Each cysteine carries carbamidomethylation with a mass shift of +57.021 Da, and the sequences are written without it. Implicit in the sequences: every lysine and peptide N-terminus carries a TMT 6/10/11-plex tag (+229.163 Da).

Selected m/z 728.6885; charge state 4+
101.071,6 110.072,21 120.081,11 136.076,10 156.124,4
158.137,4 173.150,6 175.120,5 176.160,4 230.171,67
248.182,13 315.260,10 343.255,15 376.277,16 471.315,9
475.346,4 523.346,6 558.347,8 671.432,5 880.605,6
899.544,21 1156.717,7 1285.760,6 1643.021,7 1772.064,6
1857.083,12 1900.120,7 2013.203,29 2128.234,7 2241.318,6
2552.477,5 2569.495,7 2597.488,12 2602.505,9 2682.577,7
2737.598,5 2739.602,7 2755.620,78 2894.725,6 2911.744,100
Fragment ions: 376.277 -> y1 | 523.346 -> y2 | 880.605 -> y3 | 1156.717 -> y5 | 1285.760 -> y6 | 1643.021 -> y7 | 1772.064 -> y8 | 1900.120 -> y9 | 2013.203 -> y10 | 2128.234 -> y11 | 2241.318 -> y12 | 2569.495 -> y15 | 343.255 -> b1 | 471.315 -> b2 | 558.347 -> b3 | 671.432 -> b4 | 899.544 -> b6 | 2552.477 -> y15-17 | 315.260 -> a1 | 2911.744 -> p | 101.071 -> immonium Q | 120.081 -> immonium F | 230.171 -> tag ion
Putative IDs:
- IQSLLDIQEKEFEKFK (0.99)
Modified residues: only the fixed ones
Calculated mass: 2910.7242 Da
Matched intensity: 64%
Cleavages seen: 14 of 15
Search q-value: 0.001
From protein: Ubiquitin carboxyl-terminal hydrolase 7 (USP7, Q93009)
Neutral mass: 2910.725 Da
Order taken from the database: F12-E13

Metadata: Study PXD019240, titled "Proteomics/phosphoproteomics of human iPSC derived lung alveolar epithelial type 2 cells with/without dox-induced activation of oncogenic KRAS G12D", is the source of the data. Sample source (organism): Homo sapiens. Experimental condition: strain: iPSC line with NKX2-1 GFP and SFTPC tdTomato reporters; material: iPSC-derived alveolar epithelial type 2 cells; genotype: doxycycline-inducible KRAS G12D in AAVS1; extract: whole proteome; tmt mix: doxycycline vs vehicle. The protease used was trypsin. Measurements were performed with Q Exactive HF-X as the instrument. Where isotope peaks gave a fragment's charge, it was converted to its singly charged m/z.